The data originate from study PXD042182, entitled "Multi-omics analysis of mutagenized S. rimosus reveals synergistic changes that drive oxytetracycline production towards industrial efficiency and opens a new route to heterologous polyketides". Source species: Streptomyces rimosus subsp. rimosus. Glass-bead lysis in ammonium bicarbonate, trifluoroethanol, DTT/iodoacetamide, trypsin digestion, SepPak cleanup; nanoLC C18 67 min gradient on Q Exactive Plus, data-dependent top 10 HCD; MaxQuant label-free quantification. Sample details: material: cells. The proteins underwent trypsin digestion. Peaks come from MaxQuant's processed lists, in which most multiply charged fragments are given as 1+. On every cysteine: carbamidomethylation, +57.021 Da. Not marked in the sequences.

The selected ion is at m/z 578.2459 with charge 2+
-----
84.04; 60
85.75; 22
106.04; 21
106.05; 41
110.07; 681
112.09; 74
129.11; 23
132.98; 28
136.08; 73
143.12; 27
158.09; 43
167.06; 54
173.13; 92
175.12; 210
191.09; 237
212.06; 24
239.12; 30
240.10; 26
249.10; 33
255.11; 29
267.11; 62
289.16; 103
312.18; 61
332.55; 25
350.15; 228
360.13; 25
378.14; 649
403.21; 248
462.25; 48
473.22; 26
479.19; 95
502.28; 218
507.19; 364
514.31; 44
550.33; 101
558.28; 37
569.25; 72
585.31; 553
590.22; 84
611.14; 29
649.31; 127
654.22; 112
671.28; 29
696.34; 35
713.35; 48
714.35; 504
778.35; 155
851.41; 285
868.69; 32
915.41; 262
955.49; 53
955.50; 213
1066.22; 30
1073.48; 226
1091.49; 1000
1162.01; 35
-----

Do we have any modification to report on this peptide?
Yes, the peptide is modified: cyclisation to pyroglutamate on the N-terminus and oxidation on M5.

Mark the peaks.
- y1, 175.12
- y2, 289.16
- y3, 403.21
- y4, 502.28
- y5, 649.31
- y6, 778.35
- y7, 915.41
- b3, 378.14
- b4, 507.19
- b5, 654.22
- y1-NH3, 158.09
- y5-CH4SO, 585.31
- y6-CH4SO, 714.35
- y7-CH4SO, 851.41
- b3-H2O, 360.13
- b5-CH4SO, 590.22
- a1, 84.04
- a3, 350.15
- a4, 479.19
- parent-H2O 2+, 569.25
- internal-EH-CO, 239.12
- internal-EH-H2O, 249.10
- internal-EH, 267.11
- imm(H), 110.07
- imm(R-NH3), 112.09
- imm(R), 129.11

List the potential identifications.
(pyro)-QEHEM(ox)VNNR
Confidence: confident